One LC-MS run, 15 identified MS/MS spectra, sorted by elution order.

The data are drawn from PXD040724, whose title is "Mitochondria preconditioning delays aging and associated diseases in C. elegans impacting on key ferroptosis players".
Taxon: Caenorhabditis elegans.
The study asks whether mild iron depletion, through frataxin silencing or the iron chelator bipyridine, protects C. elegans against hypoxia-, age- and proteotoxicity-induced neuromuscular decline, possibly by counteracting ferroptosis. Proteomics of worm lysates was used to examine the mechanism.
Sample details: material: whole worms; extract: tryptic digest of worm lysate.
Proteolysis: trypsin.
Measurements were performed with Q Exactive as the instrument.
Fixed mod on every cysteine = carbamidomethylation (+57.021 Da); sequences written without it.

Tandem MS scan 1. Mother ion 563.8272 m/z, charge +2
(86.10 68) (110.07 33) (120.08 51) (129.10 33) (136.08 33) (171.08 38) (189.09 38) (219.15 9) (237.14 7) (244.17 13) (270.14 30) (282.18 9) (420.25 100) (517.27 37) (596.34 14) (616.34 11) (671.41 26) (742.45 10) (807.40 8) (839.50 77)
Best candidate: STVPASGVIAPK
Match confidence: strong
Elemental formula: C50H87N13O16
Backbone bonds with an ion: 5 of 11
Organism: Caenorhabditis elegans
Order not fixed by the main ion series: S1-T2, S6-A10, P11-K12
Annotated peaks: {"immonium L/I": 86.10, "y1-H2O": 129.10, "b2-H2O": 171.08, "b2": 189.09, "y2": 244.17, "b3-H2O": 270.14, "internal IAP": 282.18, "y9++": 420.25, "y7": 671.41, "y8": 742.45, "y9": 839.50}

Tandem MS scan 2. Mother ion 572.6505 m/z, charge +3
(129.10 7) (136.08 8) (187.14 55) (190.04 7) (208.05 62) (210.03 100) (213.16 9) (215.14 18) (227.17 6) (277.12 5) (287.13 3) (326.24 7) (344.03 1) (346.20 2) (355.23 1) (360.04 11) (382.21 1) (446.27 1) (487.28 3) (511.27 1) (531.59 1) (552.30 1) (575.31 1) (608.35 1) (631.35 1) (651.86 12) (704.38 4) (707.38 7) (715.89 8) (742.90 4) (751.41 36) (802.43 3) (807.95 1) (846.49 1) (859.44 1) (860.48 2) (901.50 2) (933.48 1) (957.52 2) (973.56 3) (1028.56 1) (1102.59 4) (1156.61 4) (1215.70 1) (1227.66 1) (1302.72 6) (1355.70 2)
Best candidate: TLAQSIELRPFNAQK
Match confidence: very strong
Elemental formula: C76H126N22O23
Backbone bonds with an ion: 9 of 14
Organism: Caenorhabditis elegans
Order not fixed by the main ion series: P10-K15
Annotated peaks: {"y1-H2O": 129.10, "a2": 187.14, "b2": 215.14, "internal AQS": 287.13, "y8++": 487.28, "y10++": 608.35, "y11++": 651.86, "y6": 704.38, "y12-NH3++": 707.38, "y12++": 715.89, "y13-NH3++": 742.90, "y13++": 751.41, "y14++": 807.95, "y7": 860.48, "y8": 973.56, "y9": 1102.59, "y10": 1215.70, "y11": 1302.72}

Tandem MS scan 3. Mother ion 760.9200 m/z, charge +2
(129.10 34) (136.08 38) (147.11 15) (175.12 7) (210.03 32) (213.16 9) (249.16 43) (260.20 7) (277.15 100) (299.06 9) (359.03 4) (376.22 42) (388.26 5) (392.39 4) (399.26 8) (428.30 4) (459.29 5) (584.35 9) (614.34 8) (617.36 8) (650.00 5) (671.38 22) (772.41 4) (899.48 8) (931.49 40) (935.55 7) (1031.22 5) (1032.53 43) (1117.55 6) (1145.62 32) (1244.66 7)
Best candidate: LYVLTGEQSAAQLK
Match confidence: very strong
Elemental formula: C68H113N17O22
Backbone bonds with an ion: 9 of 13
Organism: Caenorhabditis elegans
Order not fixed by the main ion series: L1-Y2, G6-Q8, S9-A10
Annotated peaks: {"y1-H2O": 129.10, "immonium Y": 136.08, "y1": 147.11, "internal VL": 213.16, "a2": 249.16, "y2": 260.20, "b2": 277.15, "b3": 376.22, "y3": 388.26, "y4": 459.29, "y6": 617.36, "y9": 931.49, "y10": 1032.53, "y11": 1145.62}

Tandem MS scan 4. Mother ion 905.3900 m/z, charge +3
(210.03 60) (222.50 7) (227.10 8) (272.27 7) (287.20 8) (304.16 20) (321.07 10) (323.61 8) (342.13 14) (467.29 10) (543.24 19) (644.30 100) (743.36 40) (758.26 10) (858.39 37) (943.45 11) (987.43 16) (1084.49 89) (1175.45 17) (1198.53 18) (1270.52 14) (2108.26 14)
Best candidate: MAEGEEEVQDGIVENPEDVPQDER
Match confidence: strong
Elemental formula: C110H172N30O48S
Backbone bonds with an ion: 8 of 23
Organism: Caenorhabditis elegans
Order not fixed by the main ion series: M1-G11, I12-E14, P20-D22, E23-R24
Annotated peaks: {"internal PE": 227.10, "y2": 304.16, "internal PED": 342.13, "y5": 644.30, "y6": 743.36, "b7-H2O": 758.26, "y7": 858.39, "y8": 987.43, "y9": 1084.49, "b11": 1175.45, "y10": 1198.53, "b12-H2O": 1270.52}

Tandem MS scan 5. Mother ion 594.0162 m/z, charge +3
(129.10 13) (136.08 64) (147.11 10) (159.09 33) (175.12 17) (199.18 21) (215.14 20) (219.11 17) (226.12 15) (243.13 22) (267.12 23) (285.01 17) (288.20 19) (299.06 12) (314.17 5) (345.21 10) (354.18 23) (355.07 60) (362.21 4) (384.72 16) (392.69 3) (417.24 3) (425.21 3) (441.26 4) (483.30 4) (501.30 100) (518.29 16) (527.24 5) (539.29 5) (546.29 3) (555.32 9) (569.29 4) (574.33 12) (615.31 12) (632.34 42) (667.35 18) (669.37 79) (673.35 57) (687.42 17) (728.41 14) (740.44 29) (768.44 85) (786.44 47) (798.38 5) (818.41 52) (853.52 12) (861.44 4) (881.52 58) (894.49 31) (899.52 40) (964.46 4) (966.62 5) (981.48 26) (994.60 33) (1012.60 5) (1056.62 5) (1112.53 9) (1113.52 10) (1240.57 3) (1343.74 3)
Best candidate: LRGDINVLLIGDPSVAK
Match confidence: very strong
Elemental formula: C79H138N22O24
Backbone bonds with an ion: 8 of 16
Organism: Caenorhabditis elegans
Order not fixed by the main ion series: L1-I5, G11-D12, P13-A16
Annotated peaks: {"y1-H2O": 129.10, "y1": 147.11, "b7++": 384.72, "b4-NH3": 425.21, "b8++": 441.26, "y5-H2O": 483.30, "y5": 501.30, "b5": 555.32, "b6": 669.37, "y7": 673.35, "a7": 740.44, "b7": 768.44, "y8": 786.44, "a8": 853.52, "b8": 881.52, "y9": 899.52, "b9": 994.60, "y10": 1012.60}
Probable co-eluting peptide: LEAPQQMYWNTELR, 3+, precursor 593.62. Ions: y1 175.12, b2 243.13, y2 288.20, b3 314.17, y3 417.24, y4 518.29, y5 632.34, b7 798.38, y6 818.41, y7 981.48, y9 1240.57

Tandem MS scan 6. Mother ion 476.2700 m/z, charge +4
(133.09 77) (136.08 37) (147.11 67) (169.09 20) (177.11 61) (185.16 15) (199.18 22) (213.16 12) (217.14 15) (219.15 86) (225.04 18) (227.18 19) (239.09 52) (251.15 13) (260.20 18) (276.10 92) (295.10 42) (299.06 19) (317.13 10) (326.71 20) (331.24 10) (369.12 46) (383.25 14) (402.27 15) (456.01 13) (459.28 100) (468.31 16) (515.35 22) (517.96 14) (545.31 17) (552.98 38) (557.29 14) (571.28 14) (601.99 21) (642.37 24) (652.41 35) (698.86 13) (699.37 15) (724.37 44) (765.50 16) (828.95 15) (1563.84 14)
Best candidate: VFSENKFDGIIHLAALK
Match confidence: very strong
Elemental formula: C89H140N22O24
Backbone bonds with an ion: 8 of 16
Organism: Caenorhabditis elegans
Order not fixed by the main ion series: V1-D8, G9-I10
Annotated peaks: {"y1": 147.11, "a2": 219.15, "y2": 260.20, "y6++": 326.71, "y3": 331.24, "y7++": 383.25, "y4": 402.27, "y9++": 468.31, "y5": 515.35, "y6": 652.41, "y7": 765.50}

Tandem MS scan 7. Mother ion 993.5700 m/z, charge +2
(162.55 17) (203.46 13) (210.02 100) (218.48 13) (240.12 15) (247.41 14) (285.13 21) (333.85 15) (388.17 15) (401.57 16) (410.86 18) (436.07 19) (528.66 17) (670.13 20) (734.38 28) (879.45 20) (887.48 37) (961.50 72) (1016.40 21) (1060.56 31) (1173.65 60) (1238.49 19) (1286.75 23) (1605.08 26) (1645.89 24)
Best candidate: LVKEETLLVNIGSLSTGGR
Match confidence: strong
Elemental formula: C86H152N24O29
Backbone bonds with an ion: 7 of 18
Organism: Caenorhabditis elegans
Order not fixed by the main ion series: L1-V2, E4-T6, N10-I11, G12-R19
Annotated peaks: {"y8": 734.38, "y17++": 887.48, "y10": 961.50, "y11": 1060.56, "y12": 1173.65, "y13": 1286.75, "y16": 1645.89}

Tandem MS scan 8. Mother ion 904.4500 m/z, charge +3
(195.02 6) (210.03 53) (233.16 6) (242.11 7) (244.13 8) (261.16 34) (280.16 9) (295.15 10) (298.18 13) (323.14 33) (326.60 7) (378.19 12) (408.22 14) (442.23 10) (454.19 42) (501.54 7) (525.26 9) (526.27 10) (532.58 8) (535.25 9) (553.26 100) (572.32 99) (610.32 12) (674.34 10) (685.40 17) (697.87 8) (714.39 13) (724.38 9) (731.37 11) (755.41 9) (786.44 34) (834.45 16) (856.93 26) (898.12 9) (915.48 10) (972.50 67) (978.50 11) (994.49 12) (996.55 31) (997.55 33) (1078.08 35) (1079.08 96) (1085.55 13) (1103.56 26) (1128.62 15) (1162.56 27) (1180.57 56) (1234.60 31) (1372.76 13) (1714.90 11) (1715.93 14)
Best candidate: GLQVVEHACSVPSLMMGETLPNVSR
Match confidence: strong
Elemental formula: C114H191N33O37S3
Backbone bonds with an ion: 11 of 24
Organism: Caenorhabditis elegans
Order not fixed by the main ion series: G1-A8, S10-V11, P12-S13, P21-R25
Annotated peaks: {"internal PSL-H2O": 280.16, "internal PSL": 298.18, "y5": 572.32, "y12++": 674.34, "y6": 685.40, "y7": 786.44, "b8": 834.45, "y8": 915.48, "y9": 972.50, "b9": 994.49, "y10-H2O": 1085.55, "y10": 1103.56, "b11-H2O": 1162.56, "b11": 1180.57, "y11": 1234.60}
Probable co-eluting peptide: GAGHMVPTDKPAVAEHIIQSFLFNK, 3+, precursor 903.14. Ions: y2 261.16, b4 323.14, y3 408.22, b5 454.19, b6 553.26, y6 755.41, y8 996.55

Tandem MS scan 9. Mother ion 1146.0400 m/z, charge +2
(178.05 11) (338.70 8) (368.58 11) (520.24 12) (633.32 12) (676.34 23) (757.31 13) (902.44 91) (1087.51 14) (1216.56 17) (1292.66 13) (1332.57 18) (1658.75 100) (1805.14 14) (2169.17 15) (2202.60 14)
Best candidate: ALGYDLPMVDEGQPEPEFQR
Match confidence: strong
Elemental formula: C101H151N25O34S
Backbone bonds with an ion: 6 of 19
Organism: Caenorhabditis elegans
Order not fixed by the main ion series: A1-D5, P7-D10, G12-Q13, P14-E15, P16-R20
Annotated peaks: {"b5": 520.24, "b6": 633.32, "y5": 676.34, "y7": 902.44, "y9": 1087.51, "y10": 1216.56, "y14": 1658.75}

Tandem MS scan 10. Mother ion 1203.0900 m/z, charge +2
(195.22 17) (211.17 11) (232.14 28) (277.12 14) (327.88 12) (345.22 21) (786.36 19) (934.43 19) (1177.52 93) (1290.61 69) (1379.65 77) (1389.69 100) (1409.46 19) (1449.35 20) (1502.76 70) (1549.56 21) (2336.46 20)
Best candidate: EFLANNDVIVINEGANTMDIGR
Match confidence: strong
Elemental formula: C102H165N29O36S
Backbone bonds with an ion: 8 of 21
Organism: Caenorhabditis elegans
Order not fixed by the main ion series: E1-F2, L3-V8, N12-E13, G14-D19, G21-R22
Annotated peaks: {"y2": 232.14, "b2": 277.12, "y3": 345.22, "y9": 934.43, "y11": 1177.52, "y12": 1290.61, "y13": 1389.69, "y14": 1502.76}

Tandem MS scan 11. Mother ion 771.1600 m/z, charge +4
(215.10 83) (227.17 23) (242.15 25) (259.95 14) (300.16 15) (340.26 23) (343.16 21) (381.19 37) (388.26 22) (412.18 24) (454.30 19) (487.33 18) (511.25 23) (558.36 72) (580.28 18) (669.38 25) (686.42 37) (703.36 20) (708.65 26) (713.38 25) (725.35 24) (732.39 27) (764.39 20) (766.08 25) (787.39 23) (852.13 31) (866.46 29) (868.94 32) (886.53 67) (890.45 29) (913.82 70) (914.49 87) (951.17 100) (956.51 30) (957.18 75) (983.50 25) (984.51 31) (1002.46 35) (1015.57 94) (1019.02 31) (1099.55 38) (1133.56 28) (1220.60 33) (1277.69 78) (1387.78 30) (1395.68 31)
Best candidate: DVQSVLDTVTRPDHLQYVESLQAVAAVK
Match confidence: strong
Elemental formula: C135H221N37O45
Backbone bonds with an ion: 10 of 27
Organism: Caenorhabditis elegans
Order not fixed by the main ion series: D1-V2, S4-Q16, S20-L21, A25-K28
Annotated peaks: {"b2": 215.10, "internal LQ": 242.15, "b3": 343.16, "y4": 388.26, "b4-H2O": 412.18, "y5": 487.33, "b5-H2O": 511.25, "y6": 558.36, "y7-NH3": 669.38, "y7": 686.42, "y9": 886.53, "y25+++": 913.82, "y26+++": 956.51, "b17++": 984.51, "y10": 1015.57, "b20-NH3++": 1133.56, "y12": 1277.69, "y13-H2O": 1387.78}

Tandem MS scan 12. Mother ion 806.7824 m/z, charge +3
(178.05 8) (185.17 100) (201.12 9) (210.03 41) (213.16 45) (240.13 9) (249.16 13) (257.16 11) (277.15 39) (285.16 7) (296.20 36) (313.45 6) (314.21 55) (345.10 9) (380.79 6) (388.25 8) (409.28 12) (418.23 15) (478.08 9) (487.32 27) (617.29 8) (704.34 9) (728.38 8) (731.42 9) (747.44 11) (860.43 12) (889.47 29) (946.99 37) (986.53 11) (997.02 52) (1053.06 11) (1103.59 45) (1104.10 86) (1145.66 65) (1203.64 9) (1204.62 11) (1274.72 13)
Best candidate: LVTLVDNDFQKPSVLFDVLQK
Match confidence: strong
Elemental formula: C112H180N26O33
Backbone bonds with an ion: 7 of 20
Organism: Caenorhabditis elegans
Order not fixed by the main ion series: L1-V2, L4-V5, N7-K11, P12-D17, L19-K21
Annotated peaks: {"a2": 185.17, "internal VT": 201.12, "b2": 213.16, "y2-H2O": 257.16, "b3-H2O": 296.20, "b3": 314.21, "internal DND": 345.10, "y3": 388.25, "b4-H2O": 409.28, "y4": 487.32, "y15++": 889.47, "y16++": 946.99, "y18++": 1053.06, "y19++": 1103.59, "y19++ isotope": 1104.10, "y10": 1145.66}

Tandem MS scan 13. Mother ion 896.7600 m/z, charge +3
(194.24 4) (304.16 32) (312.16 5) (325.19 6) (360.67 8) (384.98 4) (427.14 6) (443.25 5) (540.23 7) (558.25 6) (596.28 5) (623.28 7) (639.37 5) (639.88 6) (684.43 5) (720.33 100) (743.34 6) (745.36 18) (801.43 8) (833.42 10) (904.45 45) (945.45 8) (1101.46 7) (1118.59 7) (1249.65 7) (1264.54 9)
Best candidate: EAEDLLEYLGHGGDWVAIPFGDER
Match confidence: strong
Elemental formula: C121H174N30O40
Backbone bonds with an ion: 6 of 23
Organism: Caenorhabditis elegans
Order not fixed by the main ion series: E1-L5, L6-V16, F20-D22, E23-R24
Annotated peaks: {"y2": 304.16, "y6++": 360.67, "b4-H2O": 427.14, "b5-H2O": 540.23, "b5": 558.25, "y5": 623.28, "y6": 720.33, "y7": 833.42, "y8": 904.45}

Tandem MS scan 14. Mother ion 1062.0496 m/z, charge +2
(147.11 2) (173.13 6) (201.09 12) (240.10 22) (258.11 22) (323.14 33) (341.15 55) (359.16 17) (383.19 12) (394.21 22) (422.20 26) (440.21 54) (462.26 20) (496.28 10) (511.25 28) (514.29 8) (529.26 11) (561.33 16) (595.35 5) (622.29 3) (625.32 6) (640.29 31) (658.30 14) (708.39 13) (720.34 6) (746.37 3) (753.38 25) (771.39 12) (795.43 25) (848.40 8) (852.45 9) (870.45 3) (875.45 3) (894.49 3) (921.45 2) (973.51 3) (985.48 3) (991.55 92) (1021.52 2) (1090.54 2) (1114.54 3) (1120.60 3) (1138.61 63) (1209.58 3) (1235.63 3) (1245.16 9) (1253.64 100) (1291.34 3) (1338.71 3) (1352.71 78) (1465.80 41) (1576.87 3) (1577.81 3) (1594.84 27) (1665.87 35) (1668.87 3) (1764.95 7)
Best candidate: EQTVAELVDFPVSFVESVK
Match confidence: very strong
Elemental formula: C97H151N21O32
Backbone bonds with an ion: 15 of 18
Organism: Caenorhabditis elegans
Order not fixed by the main ion series: E1-Q2, E16-V18
Annotated peaks: {"y1": 147.11, "internal AE": 201.09, "b2-H2O": 240.10, "b2": 258.11, "b3-H2O": 341.15, "b3": 359.16, "b4-H2O": 440.21, "y4": 462.26, "y9++": 496.28, "b5-H2O": 511.25, "b5": 529.26, "y5": 561.33, "b6-H2O": 640.29, "b6": 658.30, "y6": 708.39, "b7-H2O": 753.38, "b7": 771.39, "y7": 795.43, "b8-H2O": 852.45, "b8": 870.45, "y8": 894.49, "b9": 985.48, "y9": 991.55, "b10-H2O": 1114.54, "y10-H2O": 1120.60, "y10": 1138.61, "y11-H2O": 1235.63, "y11": 1253.64, "y12": 1352.71, "y13": 1465.80, "y14-NH3": 1577.81, "y14": 1594.84, "y15": 1665.87, "y16": 1764.95}

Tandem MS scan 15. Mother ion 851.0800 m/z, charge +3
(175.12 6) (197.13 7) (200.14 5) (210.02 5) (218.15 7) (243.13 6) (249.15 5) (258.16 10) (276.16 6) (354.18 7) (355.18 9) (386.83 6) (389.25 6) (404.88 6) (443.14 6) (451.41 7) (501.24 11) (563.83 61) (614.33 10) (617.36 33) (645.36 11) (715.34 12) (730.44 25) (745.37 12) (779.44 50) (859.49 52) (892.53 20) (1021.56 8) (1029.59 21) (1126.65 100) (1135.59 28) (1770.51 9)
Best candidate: WSNVDLSDEEQLNELYNLLTR
Match confidence: strong
Elemental formula: C111H171N29O40
Backbone bonds with an ion: 8 of 20
Organism: Caenorhabditis elegans
Order not fixed by the main ion series: W1-L6, S7-L12, Y16-L18
Annotated peaks: {"y1": 175.12, "y2-H2O": 258.16, "y2": 276.16, "y3": 389.25, "b6": 715.34, "y6": 779.44, "y7": 892.53, "y8": 1021.56, "y9": 1135.59}